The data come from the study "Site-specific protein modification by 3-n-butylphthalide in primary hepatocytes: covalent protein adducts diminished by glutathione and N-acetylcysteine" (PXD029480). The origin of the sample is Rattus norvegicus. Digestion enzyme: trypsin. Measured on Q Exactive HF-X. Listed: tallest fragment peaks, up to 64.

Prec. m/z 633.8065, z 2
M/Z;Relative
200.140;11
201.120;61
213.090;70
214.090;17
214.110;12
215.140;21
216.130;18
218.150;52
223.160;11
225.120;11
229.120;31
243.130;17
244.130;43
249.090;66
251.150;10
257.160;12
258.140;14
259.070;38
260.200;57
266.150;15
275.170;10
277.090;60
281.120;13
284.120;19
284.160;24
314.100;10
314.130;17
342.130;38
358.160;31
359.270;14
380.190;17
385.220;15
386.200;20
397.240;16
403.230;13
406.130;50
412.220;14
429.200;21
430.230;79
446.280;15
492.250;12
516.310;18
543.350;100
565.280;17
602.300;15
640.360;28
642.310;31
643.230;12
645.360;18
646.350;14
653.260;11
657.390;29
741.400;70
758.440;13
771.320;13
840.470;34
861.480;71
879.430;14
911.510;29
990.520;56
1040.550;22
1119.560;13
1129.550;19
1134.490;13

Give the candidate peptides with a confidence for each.
M[+15.9949]EEGFNPSVIK
P(correct): 0.99
Runners-up: none

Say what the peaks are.
a2 = 249.090, b2-18 = 259.070, y2 = 260.200, internal-PSV-18 = 266.150, b2 = 277.090, internal-PSV = 284.160, b3-64 = 342.130, y3 = 359.270, b3 = 406.130, y5 = 543.350, y6-17 = 640.360, y6 = 657.390, y8 = 861.480, y9 = 990.520, y10 = 1119.560